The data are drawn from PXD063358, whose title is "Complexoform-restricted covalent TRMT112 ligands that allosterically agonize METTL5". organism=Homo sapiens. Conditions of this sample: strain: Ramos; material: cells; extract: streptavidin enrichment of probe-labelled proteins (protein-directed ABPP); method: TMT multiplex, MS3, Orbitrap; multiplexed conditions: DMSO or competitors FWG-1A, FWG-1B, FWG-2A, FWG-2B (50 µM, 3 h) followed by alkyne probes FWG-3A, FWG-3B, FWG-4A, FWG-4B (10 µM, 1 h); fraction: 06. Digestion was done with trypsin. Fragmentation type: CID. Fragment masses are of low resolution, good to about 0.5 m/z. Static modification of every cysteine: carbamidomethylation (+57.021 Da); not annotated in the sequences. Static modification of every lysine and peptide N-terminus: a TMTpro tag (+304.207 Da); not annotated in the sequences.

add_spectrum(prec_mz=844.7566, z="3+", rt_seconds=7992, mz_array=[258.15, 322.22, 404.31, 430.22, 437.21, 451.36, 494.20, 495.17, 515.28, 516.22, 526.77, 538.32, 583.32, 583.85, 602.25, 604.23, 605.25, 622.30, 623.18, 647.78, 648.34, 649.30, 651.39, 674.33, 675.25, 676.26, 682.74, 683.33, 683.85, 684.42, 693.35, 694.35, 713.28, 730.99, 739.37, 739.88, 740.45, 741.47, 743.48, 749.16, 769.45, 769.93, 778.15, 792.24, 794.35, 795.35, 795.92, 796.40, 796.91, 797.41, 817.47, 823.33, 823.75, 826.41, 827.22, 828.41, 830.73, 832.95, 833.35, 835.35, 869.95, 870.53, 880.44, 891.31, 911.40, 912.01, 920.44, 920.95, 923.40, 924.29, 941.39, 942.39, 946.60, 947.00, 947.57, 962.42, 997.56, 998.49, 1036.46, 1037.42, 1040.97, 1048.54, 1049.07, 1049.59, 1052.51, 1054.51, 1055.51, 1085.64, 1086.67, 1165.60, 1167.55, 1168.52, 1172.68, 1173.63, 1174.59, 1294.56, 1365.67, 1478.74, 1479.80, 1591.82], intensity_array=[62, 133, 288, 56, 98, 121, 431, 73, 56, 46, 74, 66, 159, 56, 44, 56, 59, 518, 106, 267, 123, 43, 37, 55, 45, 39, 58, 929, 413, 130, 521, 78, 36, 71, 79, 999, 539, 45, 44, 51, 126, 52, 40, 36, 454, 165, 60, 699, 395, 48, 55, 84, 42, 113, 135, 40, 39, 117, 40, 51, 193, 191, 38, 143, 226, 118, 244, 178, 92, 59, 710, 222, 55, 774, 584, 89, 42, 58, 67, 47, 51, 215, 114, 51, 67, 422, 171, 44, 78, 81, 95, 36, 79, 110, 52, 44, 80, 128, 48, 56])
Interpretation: VPYTDDGLEAIIFTAQGDM[Oxidation]R
Confidence: firm
Other candidates: n/a
Modified residues: oxidation on M19
Formula: C105[13C]7H175N25[15N]2O37S
Theoretical neutral mass: 2531.2538 Da
Precursor mass error: -2.3 ppm
Share of listed intensity explained: 64%
Cleavages seen: 15 of 19
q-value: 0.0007
Protein: Replication factor C subunit 2 (RFC2, P35250)
Precursor neutral mass: 2531.248 Da
What each peak is:
m/z 322.22: y2
m/z 437.21: y3
m/z 494.20: y4
m/z 622.30: y5
m/z 693.35: y6
m/z 794.35: y7
m/z 941.39: y8
m/z 1054.51: y9
m/z 1167.55: y10
m/z 769.45: y14++
m/z 827.22: y15++
m/z 404.31: b1
m/z 880.44: b5
m/z 1052.51: b7
m/z 1165.60: b8
m/z 583.32: b8++
m/z 1294.56: b9
m/z 1365.67: b10
m/z 683.33: b10++
m/z 1478.74: b11
m/z 739.88: b11++
m/z 1591.82: b12
m/z 796.40: b12++
m/z 869.95: b13++
m/z 920.44: b14++
m/z 1048.54: b17++
m/z 604.23: y5-H2O
m/z 605.25: y5-NH3
m/z 923.40: y8-H2O
m/z 1036.46: y9-H2O
m/z 674.33: b10-H2O++
m/z 730.99: b11-H2O++
m/z 911.40: b14-H2O++
m/z 947.00: b15-H2O++
m/z 495.17: y4 iso1
m/z 623.18: y5 iso1
m/z 694.35: y6 iso1
m/z 795.35: y7 iso1
m/z 924.29: y8-H2O iso1
m/z 942.39: y8 iso1
m/z 1037.42: y9-H2O iso1
m/z 1055.51: y9 iso1
m/z 1168.52: y10 iso1
m/z 1479.80: b11 iso1